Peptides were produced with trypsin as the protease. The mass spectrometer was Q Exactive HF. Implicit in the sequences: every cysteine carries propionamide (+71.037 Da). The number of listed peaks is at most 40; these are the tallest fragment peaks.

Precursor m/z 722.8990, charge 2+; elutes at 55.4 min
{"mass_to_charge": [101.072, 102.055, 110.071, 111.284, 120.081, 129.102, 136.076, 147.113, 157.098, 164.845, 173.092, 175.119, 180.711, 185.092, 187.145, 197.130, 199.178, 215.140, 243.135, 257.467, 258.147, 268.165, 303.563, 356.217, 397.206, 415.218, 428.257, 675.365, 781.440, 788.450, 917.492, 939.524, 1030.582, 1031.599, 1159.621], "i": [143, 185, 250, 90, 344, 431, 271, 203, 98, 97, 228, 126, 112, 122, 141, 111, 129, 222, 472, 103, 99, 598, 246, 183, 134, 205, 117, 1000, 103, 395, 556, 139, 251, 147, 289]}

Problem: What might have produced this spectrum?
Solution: ATIELELPTTTQK
Posterior probability: 0.99

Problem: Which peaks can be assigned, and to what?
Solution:
675.365,y6
268.165,b3-H2O
917.492,y8
243.135,IE internal
129.102,y1-H2O
788.450,y7
1159.621,y10
1030.582,y9
173.092,b2
215.140,TI internal
415.218,b4
147.113,y1
102.055,imm. E
356.217,IEL internal
101.072,imm. Q
187.145,TI-CO internal
397.206,b4-H2O
197.130,TI-H2O internal
258.147,y2-NH3

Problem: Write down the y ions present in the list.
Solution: y1, y6, y7, y8, y9 and y10.